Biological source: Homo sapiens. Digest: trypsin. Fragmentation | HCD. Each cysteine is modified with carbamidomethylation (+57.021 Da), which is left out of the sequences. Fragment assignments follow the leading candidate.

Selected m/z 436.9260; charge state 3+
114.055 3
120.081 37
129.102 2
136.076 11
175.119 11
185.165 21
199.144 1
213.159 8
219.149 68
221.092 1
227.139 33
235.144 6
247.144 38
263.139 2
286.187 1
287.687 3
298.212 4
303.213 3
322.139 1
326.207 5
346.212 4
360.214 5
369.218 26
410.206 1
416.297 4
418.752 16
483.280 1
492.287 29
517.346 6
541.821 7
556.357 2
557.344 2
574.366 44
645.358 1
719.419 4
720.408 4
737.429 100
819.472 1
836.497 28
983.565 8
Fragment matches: 175.119 [y1 +R], 303.213 [y2 +K], 416.297 [y3 +L], 517.346 [y4 +T], 574.366 [y5 +G], 287.687 [y5++], 737.429 [y6 +Y], 369.218 [y6++], 836.497 [y7 +V], 418.752 [y7++], 983.565 [y8 +F], 492.287 [y8++], 541.821 [y9++ +V], 114.055 [b1 +(+42.01)-A], 227.139 [b2 +L], 326.207 [b3 +V], 286.187 [y2-NH3], 556.357 [y5-H2O], 557.344 [y5-NH3], 719.419 [y6-H2O], 720.408 [y6-NH3], 360.214 [y6-H2O++], 819.472 [y7-NH3], 483.280 [y8-H2O++], 199.144 [a2], 298.212 [a3], 185.165 [int. LV-CO], 213.159 [int. LV], 219.149 [int. VF-CO], 221.092 [int. YG], 235.144 [int. VY-CO], 247.144 [int. VF], 263.139 [int. VY], 322.139 [int. YGT], 346.212 [int. VFV], 410.206 [int. FVY], 120.081 [imm F], 136.076 [imm Y]
ID: (+42.01)-ALVFVYGTLKR (99%)
Mods: acetylation on the N-terminus
Mass error: -3.0 ppm
Protein: Gamma-glutamylaminecyclotransferase (GGACT, Q9BVM4)
Position in protein: 2-12
Observed mass: 1307.756 Da